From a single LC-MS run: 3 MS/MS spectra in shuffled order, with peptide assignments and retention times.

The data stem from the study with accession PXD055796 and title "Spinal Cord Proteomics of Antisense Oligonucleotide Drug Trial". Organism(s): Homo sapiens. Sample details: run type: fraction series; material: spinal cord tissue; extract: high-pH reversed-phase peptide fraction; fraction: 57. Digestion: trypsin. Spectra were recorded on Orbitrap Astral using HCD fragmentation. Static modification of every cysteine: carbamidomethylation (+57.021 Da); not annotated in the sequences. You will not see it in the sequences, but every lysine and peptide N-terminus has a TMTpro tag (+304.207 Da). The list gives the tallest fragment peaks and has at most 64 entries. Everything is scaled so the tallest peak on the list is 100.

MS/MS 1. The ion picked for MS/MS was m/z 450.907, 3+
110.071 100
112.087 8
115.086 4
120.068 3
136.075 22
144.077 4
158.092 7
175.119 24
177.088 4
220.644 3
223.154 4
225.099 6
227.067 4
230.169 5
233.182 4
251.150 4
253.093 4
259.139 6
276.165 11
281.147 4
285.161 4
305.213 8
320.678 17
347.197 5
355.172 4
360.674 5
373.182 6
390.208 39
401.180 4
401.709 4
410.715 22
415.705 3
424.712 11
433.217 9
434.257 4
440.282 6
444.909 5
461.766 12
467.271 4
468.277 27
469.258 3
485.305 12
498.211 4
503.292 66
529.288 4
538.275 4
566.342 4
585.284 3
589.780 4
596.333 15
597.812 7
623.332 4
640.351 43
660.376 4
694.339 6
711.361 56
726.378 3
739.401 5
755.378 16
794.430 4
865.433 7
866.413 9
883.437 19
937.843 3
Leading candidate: YQDHLNTR - 99%
Fragment annotation: 110.071: imm(H), 503.292: y4, 711.361: b3, 640.351: y5, 390.208: y3, 468.277: b1, 175.119: y1, 136.075: imm(Y), 883.437: y7, 320.678: y5++, 755.378: y6, 596.333: b2, 424.712: b4++, 276.165: y2, 866.413: y7-NH3, 433.217: y7-H2O++, 112.087: imm(R-NH3), 305.213: intact tag, 158.092: y1-NH3, 373.182: y3-NH3, 694.339: b3-NH3, 225.099: int. DH-CO, 440.282: a1, 259.139: y2-NH3, 253.093: int. DH, 251.150: int. HL, 223.154: int. HL-CO, 538.275: b6++, 415.705: b4-H2O++
Elution time: 1.6 minutes

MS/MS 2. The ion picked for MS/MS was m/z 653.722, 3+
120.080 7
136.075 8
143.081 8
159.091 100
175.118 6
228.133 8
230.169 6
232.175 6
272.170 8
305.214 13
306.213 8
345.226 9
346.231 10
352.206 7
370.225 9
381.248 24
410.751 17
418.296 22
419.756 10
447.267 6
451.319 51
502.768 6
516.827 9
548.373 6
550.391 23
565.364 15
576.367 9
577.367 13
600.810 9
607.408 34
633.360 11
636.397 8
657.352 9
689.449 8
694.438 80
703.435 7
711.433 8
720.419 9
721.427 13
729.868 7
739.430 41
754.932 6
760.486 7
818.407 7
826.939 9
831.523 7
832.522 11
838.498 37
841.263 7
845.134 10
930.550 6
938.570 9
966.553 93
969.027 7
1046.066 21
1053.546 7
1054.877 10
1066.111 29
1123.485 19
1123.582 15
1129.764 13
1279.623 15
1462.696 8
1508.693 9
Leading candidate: IFSSVQWLSGVK - 99%
Fragment annotation: 159.091: imm(W), 966.553: b6, 694.438: y4, 451.319: y1, 739.430: b4, 838.498: b5, 607.408: y3, 550.391: y2, 418.296: b1, 565.364: b2, 721.427: b4-H2O, 305.214: intact tag, 711.433: a4, 228.133: int. VQ, 120.080: imm(F)
Elution time: 14.3 minutes

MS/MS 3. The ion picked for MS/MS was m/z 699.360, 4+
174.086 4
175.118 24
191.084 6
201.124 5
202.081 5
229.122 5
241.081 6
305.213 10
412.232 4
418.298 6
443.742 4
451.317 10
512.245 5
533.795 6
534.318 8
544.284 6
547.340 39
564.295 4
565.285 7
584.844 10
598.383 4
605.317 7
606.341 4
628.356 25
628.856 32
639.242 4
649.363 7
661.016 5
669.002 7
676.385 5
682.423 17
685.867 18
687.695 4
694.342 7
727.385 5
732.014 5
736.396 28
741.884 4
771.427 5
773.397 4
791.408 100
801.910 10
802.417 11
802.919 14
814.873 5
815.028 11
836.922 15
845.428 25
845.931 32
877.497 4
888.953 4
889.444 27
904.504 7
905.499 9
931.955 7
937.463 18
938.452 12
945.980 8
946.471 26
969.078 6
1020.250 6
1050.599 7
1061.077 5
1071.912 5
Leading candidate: LEEDINSSMTN(+0.98)STAASRPPVTLR - 98%
Fragment annotation: 791.408: b4, 547.340: b2, 628.856: y12++ isotope, 845.931: y16++ isotope, 736.396: y14++, 845.428: y16++, 628.356: y12++, 175.118: y1, 685.867: y13++, 937.463: y18-NH3++, 682.423: y6, 836.922: y16-NH3++, 802.919: y15++ 2nd isotope, 802.417: y15++ isotope, 305.213: intact tag, 801.910: y15++, 584.844: y11++, 534.318: y10++, 945.980: y18++, 1050.599: y10-NH3, 904.504: b5, 418.298: b1, 676.385: b3, 201.124: int. VT, 727.385: y14-H2O++, 202.081: int. NS, 888.953: y17++, 174.086: int. NS-CO, 773.397: b4-H2O, 412.232: int. ASRP
Elution time: 7.8 minutes